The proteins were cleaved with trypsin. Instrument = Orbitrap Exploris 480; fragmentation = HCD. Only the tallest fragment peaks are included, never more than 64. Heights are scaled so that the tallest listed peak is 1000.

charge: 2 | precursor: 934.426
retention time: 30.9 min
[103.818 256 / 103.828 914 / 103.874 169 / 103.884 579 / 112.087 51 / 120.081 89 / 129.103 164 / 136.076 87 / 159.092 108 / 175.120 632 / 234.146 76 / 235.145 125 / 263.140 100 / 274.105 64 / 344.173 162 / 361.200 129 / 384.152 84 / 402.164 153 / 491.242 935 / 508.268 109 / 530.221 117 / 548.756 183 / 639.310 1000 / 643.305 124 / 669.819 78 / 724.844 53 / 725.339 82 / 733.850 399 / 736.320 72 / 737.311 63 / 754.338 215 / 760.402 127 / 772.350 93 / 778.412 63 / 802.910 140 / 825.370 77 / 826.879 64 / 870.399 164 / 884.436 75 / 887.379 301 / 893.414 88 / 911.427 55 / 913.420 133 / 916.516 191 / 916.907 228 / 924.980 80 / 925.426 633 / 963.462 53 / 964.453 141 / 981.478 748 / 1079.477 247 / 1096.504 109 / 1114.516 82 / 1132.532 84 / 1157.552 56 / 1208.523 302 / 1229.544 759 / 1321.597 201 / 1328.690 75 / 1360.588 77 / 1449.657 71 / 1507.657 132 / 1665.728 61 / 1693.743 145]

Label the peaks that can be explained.
175.12: y1+ +R | 361.20: y2+ +W | 508.27: y3+ +F | 639.31: y4+ +M | 754.34: y5+ +D | 981.48: y7+ +AR | 1096.50: y8+ +D | 548.76: y8++ | 669.82: y10++ +LE | 733.85: y11++ +Q | 826.88: y13++ +GE | 870.40: y14++ +S | 402.16: b5+ | 530.22: b6+ +Q | 643.31: b7+ +L | 772.35: b8+ +E | 887.38: b9+ +D | 1114.52: b11+ +AR | 1229.54: b12+ +D | 1360.59: b13+ +M | 1507.66: b14+ +F | 1693.74: b15+ +W | 344.17: y2-NH3+ | 491.24: y3-NH3+ | 736.32: y5-H2O+ | 737.31: y5-NH3+ | 893.41: y6-NH3+ | 963.46: y7-H2O+ | 964.45: y7-NH3+ | 1079.48: y8-NH3+ | 1208.52: y9-NH3+ | 1321.60: y10-NH3+ | 1449.66: y11-NH3+ | 724.84: y11-H2O++ | 725.34: y11-NH3++ | 384.15: b5-H2O+ | 925.43: parent-H2O++ | 274.11: SGE internal | 112.09: R-NH3 immonium | 120.08: F immonium | 159.09: W immonium

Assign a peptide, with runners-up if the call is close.
GASGEQLEDARDMFWR
Confidence: very strong, 99%